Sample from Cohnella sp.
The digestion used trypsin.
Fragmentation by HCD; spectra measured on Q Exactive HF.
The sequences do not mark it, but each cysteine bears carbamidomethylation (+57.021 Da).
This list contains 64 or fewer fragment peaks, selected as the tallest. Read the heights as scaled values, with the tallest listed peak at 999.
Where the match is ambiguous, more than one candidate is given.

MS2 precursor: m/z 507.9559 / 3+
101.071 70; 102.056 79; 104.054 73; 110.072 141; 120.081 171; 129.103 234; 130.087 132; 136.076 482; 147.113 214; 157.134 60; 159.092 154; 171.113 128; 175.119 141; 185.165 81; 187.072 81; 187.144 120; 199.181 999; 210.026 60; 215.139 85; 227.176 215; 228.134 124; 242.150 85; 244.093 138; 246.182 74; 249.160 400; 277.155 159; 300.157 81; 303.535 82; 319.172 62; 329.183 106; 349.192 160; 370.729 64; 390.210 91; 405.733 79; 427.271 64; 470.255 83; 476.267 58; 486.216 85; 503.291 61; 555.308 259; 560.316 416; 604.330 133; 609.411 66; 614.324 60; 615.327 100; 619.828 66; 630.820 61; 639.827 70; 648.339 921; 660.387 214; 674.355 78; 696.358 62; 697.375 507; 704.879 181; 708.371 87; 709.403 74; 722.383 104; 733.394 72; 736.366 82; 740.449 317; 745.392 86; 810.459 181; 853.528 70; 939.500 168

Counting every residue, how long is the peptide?
15 residues in total.

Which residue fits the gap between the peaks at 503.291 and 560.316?
With a residue mass of 57.021, glycine (G) matches the gap of 57.025.

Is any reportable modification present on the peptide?
None to report.

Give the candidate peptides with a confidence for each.
IIGEGLEIHGLASGR (very high)

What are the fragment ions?
199.18 a2; 648.34 y13²⁺; 697.38 y7; 560.32 y6; 555.31 y11²⁺; 227.18 b2; 810.46 y8; 704.88 y14²⁺; 939.50 y9; 349.19 y7²⁺; 110.07 immonium H; 175.12 y1; 244.09 int(GEG); 171.11 int(IG); 329.18 int(GLAS); 390.21 y4; 242.15 int(GLA); 470.26 y14³⁺; 187.07 int(GE); 300.16 int(IGE); 102.06 immonium E; 405.73 y8²⁺; 639.83 y13-NH3²⁺; 619.83 y12²⁺; 319.17 y3; 503.29 y5